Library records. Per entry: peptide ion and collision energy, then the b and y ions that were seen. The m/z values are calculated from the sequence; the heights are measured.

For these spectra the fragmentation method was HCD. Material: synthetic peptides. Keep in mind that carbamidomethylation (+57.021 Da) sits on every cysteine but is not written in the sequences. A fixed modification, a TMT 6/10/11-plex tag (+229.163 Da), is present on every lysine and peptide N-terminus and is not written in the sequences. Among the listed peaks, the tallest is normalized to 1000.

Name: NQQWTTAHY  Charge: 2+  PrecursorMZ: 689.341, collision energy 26
  m/z 319.140 (680) y2
  m/z 344.213 (30) b1
  m/z 390.177 (110) y3
  m/z 472.272 (60) b2
  m/z 491.225 (90) y4
  m/z 592.273 (70) y5
  m/z 598.804 (600) b8^2+
  m/z 600.330 (220) b3
  m/z 778.352 (30) y6
  m/z 786.410 (170) b4
  m/z 887.457 (210) b5
  m/z 906.410 (10) y7
  m/z 988.505 (330) b6
  m/z 1059.542 (1000) b7

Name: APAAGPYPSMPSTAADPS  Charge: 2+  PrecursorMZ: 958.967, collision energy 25
  m/z 203.103 (1000) y2
  m/z 301.207 (60) b1
  m/z 318.130 (180) y3
  m/z 389.167 (20) y4
  m/z 460.204 (20) y5
  m/z 469.297 (90) b3
  m/z 540.334 (130) b4
  m/z 561.251 (30) y6
  m/z 597.356 (70) b5
  m/z 694.409 (10) b6
  m/z 745.336 (230) y8
  m/z 857.472 (480) b7
  m/z 876.377 (20) y9
  m/z 1041.557 (90) b9
  m/z 1060.462 (70) y11
  m/z 1172.597 (530) b10
  m/z 1356.682 (30) b12
  m/z 1457.730 (20) b13
  m/z 1528.767 (20) b14
  m/z 1599.804 (30) b15
  m/z 1714.831 (80) b16

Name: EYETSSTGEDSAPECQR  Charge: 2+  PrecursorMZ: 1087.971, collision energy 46
  m/z 175.119 (370) y1
  m/z 303.178 (100) y2
  m/z 359.213 (1000) b1
  m/z 463.208 (200) y3
  m/z 522.276 (340) b2
  m/z 592.251 (20) y4
  m/z 651.319 (440) b3
  m/z 689.304 (150) y5
  m/z 752.366 (160) b4
  m/z 760.341 (50) y6
  m/z 839.398 (100) b5
  m/z 847.373 (220) y7
  m/z 926.430 (40) b6
  m/z 962.400 (20) y8
  m/z 1027.478 (10) b7
  m/z 1084.500 (20) b8
  m/z 1148.464 (10) y10
  m/z 1213.542 (10) b9
  m/z 1328.569 (20) b10

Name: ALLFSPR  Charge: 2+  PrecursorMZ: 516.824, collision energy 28
  m/z 175.119 (435) y1
  m/z 272.172 (319) y2
  m/z 301.207 (507) b1
  m/z 359.204 (159) y3
  m/z 414.291 (406) b2
  m/z 506.272 (261) y4
  m/z 527.375 (667) b3
  m/z 619.356 (261) y5
  m/z 674.444 (652) b4
  m/z 732.440 (377) y6
  m/z 761.476 (1000) b5
  m/z 858.529 (58) b6

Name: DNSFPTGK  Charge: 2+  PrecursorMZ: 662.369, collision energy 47
  m/z 345.197 (1000) b1
  m/z 376.276 (440) y1
  m/z 433.297 (460) y2
  m/z 459.240 (550) b2
  m/z 534.345 (230) y3
  m/z 546.272 (960) b3
  m/z 631.398 (940) y4
  m/z 693.341 (330) b4
  m/z 778.466 (100) y5
  m/z 865.498 (50) y6
  m/z 948.462 (30) b7

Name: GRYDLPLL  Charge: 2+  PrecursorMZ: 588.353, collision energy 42
  m/z 132.102 (20) y1
  m/z 245.186 (40) y2
  m/z 287.192 (10) b1
  m/z 342.239 (40) y3
  m/z 361.195 (1000) b4^2+
  m/z 417.737 (60) b5^2+
  m/z 443.293 (20) b2
  m/z 466.264 (150) b6^2+
  m/z 522.806 (20) b7^2+
  m/z 606.356 (10) b3
  m/z 721.383 (140) b4
  m/z 834.467 (30) b5

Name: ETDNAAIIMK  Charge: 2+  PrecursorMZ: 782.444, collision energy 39
  m/z 359.213 (790) b1
  m/z 376.276 (1000) y1
  m/z 460.260 (220) b2
  m/z 507.316 (850) y2
  m/z 575.287 (960) b3
  m/z 620.400 (570) y3
  m/z 689.330 (390) b4
  m/z 733.484 (210) y4
  m/z 760.367 (520) b5
  m/z 831.405 (830) b6
  m/z 875.559 (80) y6
  m/z 944.489 (480) b7
  m/z 989.602 (160) y7
  m/z 1057.573 (230) b8
  m/z 1104.628 (50) y8
  m/z 1188.613 (60) b9
  m/z 1205.676 (70) y9

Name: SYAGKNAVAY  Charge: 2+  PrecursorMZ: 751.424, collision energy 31
  m/z 182.081 (10) y1
  m/z 253.118 (20) y2
  m/z 317.202 (140) b1
  m/z 480.266 (110) b2
  m/z 483.295 (70) b5^2+
  m/z 540.316 (260) b6^2+
  m/z 551.303 (100) b3
  m/z 575.835 (820) b7^2+
  m/z 608.324 (40) b4
  m/z 625.369 (1000) b8^2+
  m/z 660.887 (590) b9^2+
  m/z 894.525 (30) y6
  m/z 951.546 (100) y7
  m/z 1022.583 (90) y8
  m/z 1079.625 (20) b6
  m/z 1150.662 (20) b7
  m/z 1185.646 (80) y9